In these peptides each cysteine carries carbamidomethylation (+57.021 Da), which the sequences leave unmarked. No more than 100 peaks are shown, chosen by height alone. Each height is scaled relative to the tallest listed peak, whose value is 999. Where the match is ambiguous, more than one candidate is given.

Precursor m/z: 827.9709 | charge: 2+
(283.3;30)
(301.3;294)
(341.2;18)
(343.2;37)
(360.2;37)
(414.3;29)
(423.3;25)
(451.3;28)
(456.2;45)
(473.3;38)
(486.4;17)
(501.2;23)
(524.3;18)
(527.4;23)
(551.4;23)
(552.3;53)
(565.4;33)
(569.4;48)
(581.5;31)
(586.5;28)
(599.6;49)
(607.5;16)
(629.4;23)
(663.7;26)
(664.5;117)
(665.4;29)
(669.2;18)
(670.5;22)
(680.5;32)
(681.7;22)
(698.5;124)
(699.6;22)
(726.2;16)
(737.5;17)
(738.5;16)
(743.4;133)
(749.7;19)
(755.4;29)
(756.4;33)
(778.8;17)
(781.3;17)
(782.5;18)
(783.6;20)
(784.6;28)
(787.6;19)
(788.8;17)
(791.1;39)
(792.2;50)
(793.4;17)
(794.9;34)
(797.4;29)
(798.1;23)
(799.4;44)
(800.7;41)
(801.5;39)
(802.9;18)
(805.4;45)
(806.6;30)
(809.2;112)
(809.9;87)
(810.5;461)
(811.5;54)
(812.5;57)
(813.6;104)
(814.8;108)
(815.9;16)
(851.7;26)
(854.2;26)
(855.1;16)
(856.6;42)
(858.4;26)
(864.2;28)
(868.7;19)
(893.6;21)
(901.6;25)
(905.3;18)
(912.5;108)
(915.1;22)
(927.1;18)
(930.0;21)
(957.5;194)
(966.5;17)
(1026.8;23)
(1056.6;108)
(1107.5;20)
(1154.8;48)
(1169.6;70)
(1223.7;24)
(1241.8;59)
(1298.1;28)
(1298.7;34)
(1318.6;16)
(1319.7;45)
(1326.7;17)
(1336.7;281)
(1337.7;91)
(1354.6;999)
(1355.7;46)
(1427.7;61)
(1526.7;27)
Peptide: KVEELVTLNQSIPGK
Estimated confidence: high, 99%
Elemental formula: C73H127N19O24; Source protein: Myo-inositol transporter 1 (ITR1, P30605); Residues: 301-315
Annotation: 301.3 y3, 414.3 y4, 501.2 y5, 629.4 y6, 743.4 y7, 856.6 y8, 957.5 y9, 1056.6 y10, 1169.6 y11, 1298.7 y12, 1427.7 y13, 1526.7 y14, 698.5 b6, 799.4 b7, 912.5 b8, 1026.8 b9, 1154.8 b10, 1241.8 b11, 1354.6 b12, 581.5 b5-H2O, 680.5 b6-H2O, 1223.7 b11-H2O, 1336.7 b12-H2O, 670.5 a6, 699.6 b6 isotope, 1355.7 b12 isotope

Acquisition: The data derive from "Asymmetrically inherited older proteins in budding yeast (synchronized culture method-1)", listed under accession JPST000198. The analysed material came from Saccharomyces cerevisiae. Sample conditions: material: mother cells; treatment: alpha-factor synchronization; time: one cell cycle after G1 release; fraction: fraction 12. The digest was prepared with trypsin. What were the spectra measured on? LTQ Orbitrap. Expect fragment mass errors of up to 0.5 m/z.